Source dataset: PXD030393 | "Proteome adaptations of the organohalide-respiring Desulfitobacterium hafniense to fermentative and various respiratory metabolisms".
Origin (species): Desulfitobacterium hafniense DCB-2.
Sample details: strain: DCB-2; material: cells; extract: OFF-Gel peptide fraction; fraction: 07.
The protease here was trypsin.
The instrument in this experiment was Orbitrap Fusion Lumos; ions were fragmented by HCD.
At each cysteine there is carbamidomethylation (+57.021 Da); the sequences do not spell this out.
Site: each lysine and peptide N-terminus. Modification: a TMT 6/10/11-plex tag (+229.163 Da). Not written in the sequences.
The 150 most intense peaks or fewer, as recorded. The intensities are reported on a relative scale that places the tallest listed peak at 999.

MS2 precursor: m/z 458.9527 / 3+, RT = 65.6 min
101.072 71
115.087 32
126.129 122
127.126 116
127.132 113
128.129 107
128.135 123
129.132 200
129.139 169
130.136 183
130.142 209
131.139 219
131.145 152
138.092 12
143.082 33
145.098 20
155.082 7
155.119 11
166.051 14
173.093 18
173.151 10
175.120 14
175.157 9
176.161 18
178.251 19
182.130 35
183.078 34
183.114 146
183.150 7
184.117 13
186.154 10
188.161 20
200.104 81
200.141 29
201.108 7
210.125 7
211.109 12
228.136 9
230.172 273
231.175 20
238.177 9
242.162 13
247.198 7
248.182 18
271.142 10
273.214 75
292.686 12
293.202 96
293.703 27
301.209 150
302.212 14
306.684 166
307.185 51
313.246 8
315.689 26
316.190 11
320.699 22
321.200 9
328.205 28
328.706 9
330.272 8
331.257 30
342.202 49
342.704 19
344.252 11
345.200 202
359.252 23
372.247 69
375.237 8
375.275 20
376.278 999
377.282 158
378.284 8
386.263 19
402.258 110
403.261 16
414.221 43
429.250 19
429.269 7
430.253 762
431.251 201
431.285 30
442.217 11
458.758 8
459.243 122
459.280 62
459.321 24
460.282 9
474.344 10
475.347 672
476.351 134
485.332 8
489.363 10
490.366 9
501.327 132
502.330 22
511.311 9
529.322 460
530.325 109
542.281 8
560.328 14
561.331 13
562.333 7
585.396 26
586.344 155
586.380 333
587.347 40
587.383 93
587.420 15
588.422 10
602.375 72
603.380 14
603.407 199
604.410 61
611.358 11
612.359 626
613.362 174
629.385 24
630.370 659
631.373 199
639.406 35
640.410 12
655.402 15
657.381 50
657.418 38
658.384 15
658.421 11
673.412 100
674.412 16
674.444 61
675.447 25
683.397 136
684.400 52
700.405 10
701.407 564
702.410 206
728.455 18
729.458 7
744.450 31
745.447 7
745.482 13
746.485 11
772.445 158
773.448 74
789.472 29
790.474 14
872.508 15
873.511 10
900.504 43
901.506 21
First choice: AEVTAAQVK 0.99
Calculated monoisotopic mass: 1373.8284 Da; Intensity explained: 81%; Bonds covered: 8 of 8; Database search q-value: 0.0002
Ion assignments: 101.072 Imm-Q, 115.087 int(AA-CO), 126.129 reporter ion, 127.126 reporter ion, 127.132 reporter ion, 128.129 reporter ion, 128.135 reporter ion, 129.132 reporter ion, 129.139 reporter ion, 130.136 reporter ion, 130.142 reporter ion, 131.139 reporter ion, 131.145 reporter ion, 143.082 int(AA), 145.098 int(TA-CO), 155.082 int(TA-H2O), 173.093 int(TA), 200.104 int(AQ), 200.141 int(QV-CO), 201.108 int(AQ)+i, 228.136 int(QV), 230.172 cleaved tag, 231.175 cleaved tag+i, 238.177 y2(2+), 271.142 int(AAQ), 273.214 a1, 301.209 b1, 302.212 b1+i, 359.252 y1-NH3, 376.278 y1, 377.282 y1+i, 378.284 y1+2i, 402.258 a2, 403.261 a2+i, 430.253 b2, 475.347 y2, 476.351 y2+i, 501.327 a3, 502.330 a3+i, 511.311 b3-H2O, 529.322 b3, 530.325 b3+i, 585.396 y3-H2O, 586.380 y3-NH3, 587.383 y3-NH3+i, 602.375 a4, 603.380 a4+i, 603.407 y3, 604.410 y3+i, 612.359 b4-H2O, 613.362 b4-H2O+i, 630.370 b4, 631.373 b4+i, 657.418 y4-NH3, 658.421 y4-NH3+i, 673.412 a5, 674.412 a5+i, 674.444 y4, 675.447 y4+i, 683.397 b5-H2O, 684.400 b5-H2O+i, 701.407 b5, 702.410 b5+i, 728.455 y5-NH3, 729.458 y5-NH3+i, 744.450 a6, 745.447 a6+i, 745.482 y5, 746.485 y5+i, 772.445 b6, 773.448 b6+i, 872.508 a7, 873.511 a7+i, 900.504 b7, 901.506 b7+i